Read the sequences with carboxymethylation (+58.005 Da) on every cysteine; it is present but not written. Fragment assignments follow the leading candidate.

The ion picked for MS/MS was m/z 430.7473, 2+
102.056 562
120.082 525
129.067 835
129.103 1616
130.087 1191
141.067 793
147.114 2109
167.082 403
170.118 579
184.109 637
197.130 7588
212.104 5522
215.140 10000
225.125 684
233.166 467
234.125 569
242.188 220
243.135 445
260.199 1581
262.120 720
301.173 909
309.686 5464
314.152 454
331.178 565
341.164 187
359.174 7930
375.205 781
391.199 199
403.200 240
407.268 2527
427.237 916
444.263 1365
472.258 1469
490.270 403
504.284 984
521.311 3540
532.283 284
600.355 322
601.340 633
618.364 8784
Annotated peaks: a1 at 102.06, imm F at 120.08, y1-18 at 129.10, y1-17 at 130.09, y1 at 147.11, int PN-28 at 184.11, int PN at 212.10, a2 at 215.14, b2-18 at 225.13, int NF-28 at 234.13, y2-18 at 242.19, b2 at 243.14, y2 at 260.20, int NF at 262.12, y5-17^2+ at 301.17, y5^2+ at 309.69, int PNF at 359.17, int NFL at 375.21, y3 at 407.27, int LPNF at 472.26, y4-17 at 504.28, y4 at 521.31, y5-17 at 601.34, y5 at 618.36
Proposed sequence: ELPNFLK - very strong, 99%
PTMs: none; Molecular formula: C41H65N9O11; Mass error: -0.4 ppm; Matched intensity: 79%; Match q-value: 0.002; Neutral mass: 859.480 Da; Residues whose order the peaks leave open: E1-L2

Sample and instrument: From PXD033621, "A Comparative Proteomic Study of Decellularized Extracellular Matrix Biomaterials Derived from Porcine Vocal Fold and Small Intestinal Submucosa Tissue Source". The sample was prepared from Sus scrofa. The sample: material: vocal fold; treatment: decellularized. Peptides were produced with trypsin as the protease. Spectra from Orbitrap Fusion.